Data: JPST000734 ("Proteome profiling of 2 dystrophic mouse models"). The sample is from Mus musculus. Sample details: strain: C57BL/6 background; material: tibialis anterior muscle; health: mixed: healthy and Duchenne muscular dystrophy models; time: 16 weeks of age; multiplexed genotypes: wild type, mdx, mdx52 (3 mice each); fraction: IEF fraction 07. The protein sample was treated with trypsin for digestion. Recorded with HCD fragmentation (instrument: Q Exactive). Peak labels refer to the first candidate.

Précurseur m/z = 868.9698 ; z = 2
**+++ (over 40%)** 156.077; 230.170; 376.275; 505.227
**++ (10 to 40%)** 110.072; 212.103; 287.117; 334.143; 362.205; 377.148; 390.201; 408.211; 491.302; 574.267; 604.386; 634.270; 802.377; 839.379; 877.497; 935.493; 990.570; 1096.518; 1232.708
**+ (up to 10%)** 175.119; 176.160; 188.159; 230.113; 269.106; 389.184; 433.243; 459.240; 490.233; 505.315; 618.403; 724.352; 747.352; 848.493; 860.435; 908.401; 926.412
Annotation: tag ion = 230.170; a1 = 362.205; y1 = 376.275; b1 = 390.201; y2 = 491.302; b2 = 505.227; y3 = 604.386; b3 = 634.270; b4 = 747.352; b5 = 860.435; y5 = 877.497; y8 = 1232.708
Suggested sequence: (tmt)-C(cam)N(deam)EIISWLDK(tmt)
P(correct): 0.99
Modifications: a TMT 6/10/11-plex tag on the N-terminus, carbamidomethylation on C1, deamidation on N2 and a TMT 6/10/11-plex tag on K10 | Formula: C72[13C]8H127N15[15N]2O23S | Monoisotopic mass: 1735.9221 Da | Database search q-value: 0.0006 | Species: Mus musculus | Residues whose order the peaks leave open: S6-W7